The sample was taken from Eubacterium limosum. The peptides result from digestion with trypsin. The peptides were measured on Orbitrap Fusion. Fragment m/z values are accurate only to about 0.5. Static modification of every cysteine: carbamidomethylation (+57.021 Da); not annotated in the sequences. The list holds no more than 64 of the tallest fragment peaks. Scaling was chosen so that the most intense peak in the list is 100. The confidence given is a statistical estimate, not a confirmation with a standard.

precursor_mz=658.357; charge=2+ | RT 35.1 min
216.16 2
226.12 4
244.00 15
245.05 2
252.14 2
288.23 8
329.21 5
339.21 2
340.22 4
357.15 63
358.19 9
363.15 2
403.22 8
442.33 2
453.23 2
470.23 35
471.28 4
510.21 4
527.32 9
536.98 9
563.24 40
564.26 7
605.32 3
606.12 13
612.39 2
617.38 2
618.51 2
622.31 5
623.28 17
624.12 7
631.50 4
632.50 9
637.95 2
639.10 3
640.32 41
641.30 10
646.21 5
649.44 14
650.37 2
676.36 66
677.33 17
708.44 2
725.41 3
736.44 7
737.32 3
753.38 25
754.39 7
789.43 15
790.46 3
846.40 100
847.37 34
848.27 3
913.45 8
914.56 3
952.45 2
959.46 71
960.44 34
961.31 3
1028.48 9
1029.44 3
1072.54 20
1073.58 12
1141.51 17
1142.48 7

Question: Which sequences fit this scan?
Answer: NEIIGILCDIR 99%

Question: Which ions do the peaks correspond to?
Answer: 288.23 -> y2, 403.22 -> y3, 563.24 -> y4, 676.36 -> y5, 789.43 -> y6, 846.40 -> y7, 959.46 -> y8, 1072.54 -> y9, 536.98 -> y9^2, 244.00 -> b2, 357.15 -> b3, 470.23 -> b4, 527.32 -> b5, 640.32 -> b6, 753.38 -> b7, 913.45 -> b8, 1028.48 -> b9, 1141.51 -> b10, 226.12 -> b2-H2O, 340.22 -> b3-NH3, 453.23 -> b4-NH3, 510.21 -> b5-NH3, 622.31 -> b6-H2O, 623.28 -> b6-NH3, 736.44 -> b7-NH3, 216.16 -> a2, 329.21 -> a3, 612.39 -> a6, 725.41 -> a7, 649.44 -> parent-H2O^2, 358.19 -> b3 M+1, 471.28 -> b4 M+1, 564.26 -> y4 M+1, 624.12 -> b6-NH3 M+1, 641.30 -> b6 M+1, 677.33 -> y5 M+1, 737.32 -> b7-NH3 M+1, 754.39 -> b7 M+1, 790.46 -> y6 M+1, 847.37 -> y7 M+1, 914.56 -> b8 M+1, 960.44 -> y8 M+1, 1029.44 -> b9 M+1, 1073.58 -> y9 M+1, 1142.48 -> b10 M+1

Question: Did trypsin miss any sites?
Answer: No missed cleavages.

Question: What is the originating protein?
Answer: Serine acetyltransferase (B2M23_19500, A0AAC9QXW5), residues 38 to 48 (shared; other genes: 1).

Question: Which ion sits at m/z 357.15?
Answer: m/z 357.15 is b3: the first 3 residues (NEI), charge 1+.

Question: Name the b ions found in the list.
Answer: b2, b3, b4, b5, b6, b7, b8, b9 and b10.